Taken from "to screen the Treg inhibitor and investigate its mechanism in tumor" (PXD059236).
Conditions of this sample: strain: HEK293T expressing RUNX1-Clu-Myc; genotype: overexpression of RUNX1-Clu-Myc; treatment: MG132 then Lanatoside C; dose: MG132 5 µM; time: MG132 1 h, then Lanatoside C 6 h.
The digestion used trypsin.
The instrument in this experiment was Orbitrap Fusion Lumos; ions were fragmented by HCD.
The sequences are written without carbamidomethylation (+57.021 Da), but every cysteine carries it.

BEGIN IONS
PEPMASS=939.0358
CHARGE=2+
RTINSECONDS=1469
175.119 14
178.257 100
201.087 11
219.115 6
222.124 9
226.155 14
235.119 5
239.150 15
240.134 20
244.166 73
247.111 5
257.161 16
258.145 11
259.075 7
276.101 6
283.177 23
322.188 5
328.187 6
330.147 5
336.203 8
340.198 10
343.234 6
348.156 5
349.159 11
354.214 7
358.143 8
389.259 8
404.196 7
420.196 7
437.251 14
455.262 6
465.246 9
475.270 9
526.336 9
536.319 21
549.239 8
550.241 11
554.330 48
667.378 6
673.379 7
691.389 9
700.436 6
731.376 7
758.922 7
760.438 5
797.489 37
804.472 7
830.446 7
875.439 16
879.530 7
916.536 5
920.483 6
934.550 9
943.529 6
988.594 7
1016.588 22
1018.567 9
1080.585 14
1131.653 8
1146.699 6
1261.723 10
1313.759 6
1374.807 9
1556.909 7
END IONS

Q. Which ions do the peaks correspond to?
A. 244.166 y2, 554.330 int PGKATV, 797.489 y8, 283.177 int PGK, 1016.588 b9-CH4SO, 240.134 b2-NH3, 257.161 b2, 239.150 b2-H2O, 226.155 y2-H2O, 1080.585 b9, 340.198 b3-CH4SO, 1261.723 y12, 934.550 y9, 1374.807 y13, 465.246 int DVLH, 404.196 b3, 354.214 int PGKA, 758.922 b14-H2O^2, 1556.909 y15-CH4SO, 731.376 b6, 830.446 b7, 879.530 b8-CH4SO, 667.378 b6-CH4SO, 343.234 y3, 455.262 int PGKAT, 943.529 b8, 328.187 int VID, 1146.699 y11, 700.436 y7, 916.536 y9-H2O

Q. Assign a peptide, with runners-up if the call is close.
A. KQM(ox)VIDVLHPGKATVPK (99%)

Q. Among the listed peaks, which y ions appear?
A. y2, y3, y7, y8, y9, y11, y12 and y13.

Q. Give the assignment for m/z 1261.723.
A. Identity of m/z 1261.723: y12 - the last 12 residues (DVLHPGKATVPK), charge 1+.

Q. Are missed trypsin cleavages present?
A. 2 found, after K1 and K12.

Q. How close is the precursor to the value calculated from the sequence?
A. The calculated m/z equals 939.0375; accordingly, the error equals -1.8 ppm.